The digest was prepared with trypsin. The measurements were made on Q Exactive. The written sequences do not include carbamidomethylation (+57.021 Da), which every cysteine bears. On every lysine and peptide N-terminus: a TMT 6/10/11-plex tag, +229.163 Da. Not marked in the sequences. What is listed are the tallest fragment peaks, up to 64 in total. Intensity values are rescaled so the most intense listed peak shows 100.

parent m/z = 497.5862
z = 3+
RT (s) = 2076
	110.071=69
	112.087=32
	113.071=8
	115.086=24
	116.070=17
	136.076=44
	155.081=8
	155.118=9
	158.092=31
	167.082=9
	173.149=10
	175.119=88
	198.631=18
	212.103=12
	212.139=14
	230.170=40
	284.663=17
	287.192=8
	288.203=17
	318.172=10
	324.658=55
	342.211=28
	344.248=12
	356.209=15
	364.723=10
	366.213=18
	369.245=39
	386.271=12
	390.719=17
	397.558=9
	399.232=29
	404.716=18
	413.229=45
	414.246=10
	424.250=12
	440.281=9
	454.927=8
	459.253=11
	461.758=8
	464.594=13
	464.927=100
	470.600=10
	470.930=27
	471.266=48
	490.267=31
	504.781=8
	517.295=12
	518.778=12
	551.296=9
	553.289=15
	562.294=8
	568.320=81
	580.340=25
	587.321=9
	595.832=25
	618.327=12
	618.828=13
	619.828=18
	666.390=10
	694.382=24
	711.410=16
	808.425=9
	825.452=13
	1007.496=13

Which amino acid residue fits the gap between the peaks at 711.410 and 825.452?
Gap 114.042: asparagine (N), residue mass 114.043.

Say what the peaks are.
175.119 -> y1 +R, 288.203 -> y2 +L, 386.271 -> b1 +R, 711.410 -> b4 +PNN, 356.209 -> b4^2, 825.452 -> b5 +N, 413.229 -> b5^2, 461.758 -> b6^2 +P, 490.267 -> b7^2 +G, 518.778 -> b8^2 +G, 158.092 -> y1-NH3, 414.246 -> y4-H3PO4, 471.266 -> y5-H3PO4, 568.320 -> y6-H3PO4, 284.663 -> y6-H3PO4^2, 1007.496 -> y10-H3PO4, 580.340 -> b3-NH3, 694.382 -> b4-NH3, 808.425 -> b5-NH3, 404.716 -> b5-NH3^2, 553.289 -> b9-H3PO4^2, 464.927 -> precursor-H3PO4^3, 155.081 -> int(PG), 212.103 -> int(PN), 112.087 -> immonium R-NH3, 230.170 -> intact tag

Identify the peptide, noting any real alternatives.
- RPNNNPGGS(ph)LR	very strong, 99%

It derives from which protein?
E3 ubiquitin-protein ligase TRIP12 (TRIP12, Q14669), residues 4 to 14.

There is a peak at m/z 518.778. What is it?
The peak at m/z 518.778 comes from b8^2, that is, the first 8 residues (RPNNNPGG), charge 2+.